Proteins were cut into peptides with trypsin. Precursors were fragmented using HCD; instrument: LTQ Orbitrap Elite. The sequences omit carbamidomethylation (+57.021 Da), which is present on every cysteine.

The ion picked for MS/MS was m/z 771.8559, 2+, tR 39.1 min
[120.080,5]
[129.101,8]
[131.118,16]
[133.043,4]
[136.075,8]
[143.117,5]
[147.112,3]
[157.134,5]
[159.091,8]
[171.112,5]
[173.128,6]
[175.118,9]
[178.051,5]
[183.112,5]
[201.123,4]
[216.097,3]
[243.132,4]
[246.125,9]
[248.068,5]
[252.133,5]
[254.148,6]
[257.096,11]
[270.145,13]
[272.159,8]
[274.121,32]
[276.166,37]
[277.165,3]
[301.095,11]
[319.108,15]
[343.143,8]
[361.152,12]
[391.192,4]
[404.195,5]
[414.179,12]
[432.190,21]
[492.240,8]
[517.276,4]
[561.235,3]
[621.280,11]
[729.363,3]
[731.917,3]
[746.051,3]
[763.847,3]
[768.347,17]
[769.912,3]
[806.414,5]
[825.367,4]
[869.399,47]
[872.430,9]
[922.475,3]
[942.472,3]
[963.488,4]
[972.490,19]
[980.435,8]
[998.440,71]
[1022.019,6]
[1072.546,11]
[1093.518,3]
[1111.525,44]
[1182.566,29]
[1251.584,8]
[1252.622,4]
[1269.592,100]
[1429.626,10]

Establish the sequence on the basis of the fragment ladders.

Charge 2+ and m/z 771.8559 put the neutral mass of the precursor at 1541.697 Da.

The y ions, taken from the C-terminus, build up from water plus a proton (19.018):
y1 175.118: +156.100 = R
y2 276.166: +101.048 = T
y3 391.192: +115.026 = D
y4 492.240: +101.048 = T
y5 621.280: +129.040 = E
y6 768.347: +147.067 = F
y7 869.399: +101.052 = T
y8 998.440: +129.041 = E
y9 1111.525: +113.085 = L/I
y10 1182.566: +71.041 = A
y11 1269.592: +87.026 = S
y12 1429.626: +160.034 = C(+57.02)
Step from the last y ion to MH+: 113.08 = L/I

Beginning at a proton (1.007), read the b ions from the N-terminus:
b2 274.121: +273.114 = a gap (could be C(+57.02) + L/I, or S + W, in either order)
b3 361.152: +87.031 = S
b4 432.190: +71.038 = A

Answer: the peptide is ICSALETFETDTR, with calculated mass 1541.703 Da. These steps cannot tell L from I.

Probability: 99%
Ion assignments: 120.080 is imm. F, 133.043 is imm. C(cam), 175.118 is y1, 243.132 is internal LE, 246.125 is a2, 248.068 is internal CS, 254.148 is internal SAL-H2O, 272.159 is internal SAL, 274.121 is b2, 276.166 is y2, 301.095 is internal CSA-H2O, 319.108 is internal CSA, 343.143 is b3-H2O, 361.152 is b3, 391.192 is y3, 404.195 is a4, 414.179 is b4-H2O, 432.190 is b4, 492.240 is y4, 621.280 is y5, 768.347 is y6, 869.399 is y7, 980.435 is y8-H2O, 998.440 is y8, 1093.518 is y9-H2O, 1111.525 is y9, 1182.566 is y10, 1251.584 is y11-H2O, 1269.592 is y11, 1429.626 is y12